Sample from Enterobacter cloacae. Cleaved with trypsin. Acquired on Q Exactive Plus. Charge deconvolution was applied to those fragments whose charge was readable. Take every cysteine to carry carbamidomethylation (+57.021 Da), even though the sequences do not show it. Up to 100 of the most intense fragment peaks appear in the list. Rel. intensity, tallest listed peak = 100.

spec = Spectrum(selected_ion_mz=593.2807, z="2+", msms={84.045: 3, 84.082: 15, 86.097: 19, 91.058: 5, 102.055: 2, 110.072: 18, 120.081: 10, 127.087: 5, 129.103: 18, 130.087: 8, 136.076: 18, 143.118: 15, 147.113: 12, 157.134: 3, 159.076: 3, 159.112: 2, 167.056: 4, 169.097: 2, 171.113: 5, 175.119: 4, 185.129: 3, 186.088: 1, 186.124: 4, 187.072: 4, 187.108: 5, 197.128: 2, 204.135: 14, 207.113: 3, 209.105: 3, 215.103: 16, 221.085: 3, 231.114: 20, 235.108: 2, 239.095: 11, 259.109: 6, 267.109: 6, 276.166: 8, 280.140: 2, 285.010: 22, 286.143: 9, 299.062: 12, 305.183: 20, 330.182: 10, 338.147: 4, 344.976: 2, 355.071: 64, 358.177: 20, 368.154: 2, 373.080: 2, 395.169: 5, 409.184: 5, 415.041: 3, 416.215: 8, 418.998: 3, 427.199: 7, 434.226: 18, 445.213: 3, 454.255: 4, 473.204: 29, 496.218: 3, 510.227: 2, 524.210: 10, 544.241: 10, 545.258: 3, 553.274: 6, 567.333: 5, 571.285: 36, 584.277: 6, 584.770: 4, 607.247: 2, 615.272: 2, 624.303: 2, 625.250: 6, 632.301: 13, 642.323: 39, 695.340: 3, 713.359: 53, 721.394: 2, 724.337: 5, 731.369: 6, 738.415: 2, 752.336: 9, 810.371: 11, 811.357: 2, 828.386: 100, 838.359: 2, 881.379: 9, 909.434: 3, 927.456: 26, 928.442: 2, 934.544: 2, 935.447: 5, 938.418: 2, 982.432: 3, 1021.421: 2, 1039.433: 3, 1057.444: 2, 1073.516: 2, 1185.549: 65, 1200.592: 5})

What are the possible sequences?
(pyro)-QFVDAAHETGK
Probability: 99%

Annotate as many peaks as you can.
| m/z | ion |
|---|---|
| 147.113 | y1 |
| 204.135 | y2 |
| 305.183 | y3 |
| 434.226 | y4 |
| 571.285 | y5 |
| 286.143 | y5++ |
| 642.323 | y6 |
| 713.359 | y7 |
| 828.386 | y8 |
| 927.456 | y9 |
| 259.109 | b2 |
| 358.177 | b3 |
| 473.204 | b4 |
| 544.241 | b5 |
| 752.336 | b7 |
| 881.379 | b8 |
| 982.432 | b9 |
| 129.103 | y1-H2O |
| 130.087 | y1-NH3 |
| 186.124 | y2-H2O |
| 187.108 | y2-NH3 |
| 416.215 | y4-H2O |
| 553.274 | y5-H2O |
| 810.371 | y8-H2O |
| 811.357 | y8-NH3 |
| 84.045 | a1 |
| 231.114 | a2 |
| 330.182 | a3 |
| 584.277 | precursor-H2O++ |
| 584.770 | precursor-NH3++ |
| 1185.549 | precursor |
| 159.076 | int. TG |
| 187.072 | int. DA |
| 209.105 | int. AH |
| 215.103 | int. VD |
| 267.109 | int. HE |
| 280.140 | int. AAH |
| 338.147 | int. AHE |
| 395.169 | int. DAAH |
| 409.184 | int. AAHE |
| 84.082 | immonium K-NH3 |
| 102.055 | immonium E |
| 110.072 | immonium H |
| 120.081 | immonium F |

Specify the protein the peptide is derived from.
Gfo/Idh/MocA family oxidoreductase (DN595_22750, A0AB37VD40), residues 15 to 25; it is shared, with other genes numbering 9.

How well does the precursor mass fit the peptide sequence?
theoretical_mz=593.2804; error=+0.5 ppm.

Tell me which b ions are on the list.
b2, b3, b4, b5, b7, b8 and b9.